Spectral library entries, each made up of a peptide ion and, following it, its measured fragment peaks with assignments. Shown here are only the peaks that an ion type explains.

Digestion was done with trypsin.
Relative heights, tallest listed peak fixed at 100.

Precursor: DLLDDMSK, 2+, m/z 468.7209
129.102 37 y(1)-H2O
147.112 11 y(1)
201.123 100 a(2)
211.108 6 b(2)-H2O
216.133 2 y(2)-H2O
234.146 17 y(2)
344.145 13 int. LDD
362.101 3 int. DDM
365.186 9 y(3)
480.209 10 y(4)
595.238 26 y(5)
708.325 53 y(6)
Chance of being right: 0.99

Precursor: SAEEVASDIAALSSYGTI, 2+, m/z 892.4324
131.082 53 a(2)
132.102 32 y(1)
136.076 87 immonium Y
159.076 100 b(2)
215.139 25 y(2)-H2O
233.150 54 y(2)
259.093 47 int. EE
272.158 49 y(3)-H2O
288.122 58 b(3)
322.139 18 int. YGT
330.128 17 int. AEE
358.164 22 int. EEV
387.187 20 int. EVAS
399.149 22 b(4)-H2O
409.172 18 int. SYGT
417.164 100 b(4)
435.226 37 y(4)-H2O
453.236 17 y(4)
488.239 25 a(5)
498.217 30 b(5)-H2O
516.231 53 b(5)
522.258 24 y(5)-H2O
569.257 24 b(6)-H2O
587.268 41 b(6)
609.288 44 y(6)-H2O
627.300 24 y(6)
674.293 17 b(7)
722.378 16 y(7)-H2O
771.312 22 b(8)-H2O
789.326 37 b(8)
864.445 16 y(9)-H2O
884.400 20 b(9)-H2O
902.407 34 b(9)
955.439 19 b(10)-H2O
973.447 37 b(10)
1026.474 16 b(11)-H2O
1044.481 45 b(11)
Chance of being right: 0.99

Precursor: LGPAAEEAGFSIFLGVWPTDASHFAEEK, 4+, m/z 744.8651
102.055 2 immonium E
120.081 45 immonium F
147.113 6 y(1)
157.097 6 int. GV
159.091 33 immonium W
261.160 5 int. IF
276.156 3 y(2)
318.181 4 int. FLG
456.264 2 int. LGVW
476.233 2 y(4)
539.280 4 b(6)
623.303 6 y(5)
796.383 6 b(9)
918.447 7 y(8)
943.450 8 b(10)
1012.473 17 b(11)-H2O
1030.499 9 b(11)
1125.560 9 b(12)-H2O
1134.511 8 y(10)
1143.560 6 b(12)
1213.558 5 y(11)-H2O
1231.559 100 y(11)
1400.610 16 y(12)-NH3
1417.634 33 y(12)
1573.731 10 y(14)
1686.807 4 y(15)
Chance of being right: 0.99

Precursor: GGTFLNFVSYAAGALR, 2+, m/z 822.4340
120.080 46 immonium F
136.076 9 immonium Y
175.119 14 y(1)
187.109 9 int. VS
198.087 9 b(3)-H2O
216.097 17 b(3)
335.173 9 a(4)
345.153 12 b(4)-H2O
363.172 7 b(4)
375.203 7 int. FLN
416.262 7 y(4)
487.302 13 y(5)
558.342 14 y(6)
573.267 10 b(6)-NH3
721.400 20 y(7)
808.431 91 y(8)
907.501 76 y(9)
1054.567 53 y(10)
1151.581 8 y(11)-NH3
1168.612 100 y(11)
1281.701 26 y(12)
Chance of being right: 0.99

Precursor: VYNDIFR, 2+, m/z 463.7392
120.081 100 immonium F
136.076 35 immonium Y
235.143 12 a(2)
263.140 4 b(2)
305.161 2 y(2)-NH3
322.187 3 y(2)
435.273 6 y(3)
550.300 4 y(4)
647.316 3 y(5)-NH3
664.341 29 y(5)
810.372 3 y(6)-NH3
827.403 17 y(6)
Chance of being right: 0.99

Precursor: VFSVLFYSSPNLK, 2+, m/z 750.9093
120.081 62 immonium F
129.103 16 y(1)-H2O
136.076 8 immonium Y
235.108 7 int. FS
247.144 34 b(2)
300.192 11 int. SVL
316.166 62 b(3)-H2O
325.188 10 int. PNL
334.177 36 b(3)
374.240 3 y(3)
412.219 3 int. SPNL
415.234 19 b(4)-H2O
433.242 5 b(4)
447.261 11 int. FSVL
454.267 9 y(4)-NH3
471.293 61 y(4)
558.326 25 y(5)
645.356 41 y(6)
808.418 67 y(7)
955.488 100 y(8)
1068.570 67 y(9)
1167.638 13 y(10)
1254.672 40 y(11)
Chance of being right: 0.99